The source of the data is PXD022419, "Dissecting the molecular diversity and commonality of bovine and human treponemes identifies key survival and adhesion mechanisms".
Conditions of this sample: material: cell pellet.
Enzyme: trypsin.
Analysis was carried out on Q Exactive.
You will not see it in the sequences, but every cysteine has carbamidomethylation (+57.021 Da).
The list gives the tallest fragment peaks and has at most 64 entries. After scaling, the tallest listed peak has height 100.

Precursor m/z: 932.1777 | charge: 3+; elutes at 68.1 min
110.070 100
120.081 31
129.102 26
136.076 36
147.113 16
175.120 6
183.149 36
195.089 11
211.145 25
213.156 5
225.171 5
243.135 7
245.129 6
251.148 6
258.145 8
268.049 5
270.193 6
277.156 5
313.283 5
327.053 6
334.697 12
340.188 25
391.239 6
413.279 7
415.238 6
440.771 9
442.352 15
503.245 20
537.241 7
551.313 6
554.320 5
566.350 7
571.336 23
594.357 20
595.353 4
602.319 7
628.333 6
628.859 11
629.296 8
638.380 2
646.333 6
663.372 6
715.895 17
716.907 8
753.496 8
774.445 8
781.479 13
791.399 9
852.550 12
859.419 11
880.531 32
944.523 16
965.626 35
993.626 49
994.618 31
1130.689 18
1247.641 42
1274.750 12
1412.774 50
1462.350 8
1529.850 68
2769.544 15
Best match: RIPGFPIVLHGSSSVPIEYVQEIEK
Confidence: 99%
Formula: C129H204N32O37
Monoisotopic mass: 2793.5065 Da
Error: +1.7 ppm
Share of listed intensity explained: 73%
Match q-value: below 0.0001
Protein: Class II fructose-1,6-bisphosphate aldolase (fba, A0A0B7GVL6)
Protein positions: 225-249
Observed mass: 2793.511 Da
Residues the ladder does not order: R1-I2, P3-F5, S13-V15, P16-V20, Q21-E24
Fragment ions: 147.113 [y1 +K]; 646.333 [y5]; 1247.641 [y10]; 270.193 [b2 +RI]; 571.336 [b5 +PGF]; 334.697 [b6^2 +P]; 781.479 [b7 +I]; 391.239 [b7^2]; 880.531 [b8 +V]; 440.771 [b8^2]; 993.626 [b9 +L]; 1130.689 [b10 +H]; 594.357 [b11^2 +G]; 1274.750 [b12 +S]; 774.445 [b15^2 +SSV]; 129.102 [y1-H2O]; 258.145 [y2-H2O]; 628.333 [y5-H2O]; 175.120 [b3-H2O^2]; 628.859 [b12-H2O^2]; 715.895 [b14-H2O^2]; 1529.850 [b15-H2O]; 852.550 [a8]; 965.626 [a9]; 183.149 [int IP-CO]; 195.089 [int HG]; 211.145 [int IP]; 243.135 [int IE]; 245.129 [int FP]; 251.148 [int LH]; 340.188 [int PIE]; 602.319 [int PIEYV]; 110.070 [Imm-H]; 120.081 [Imm-F]; 136.076 [Imm-Y]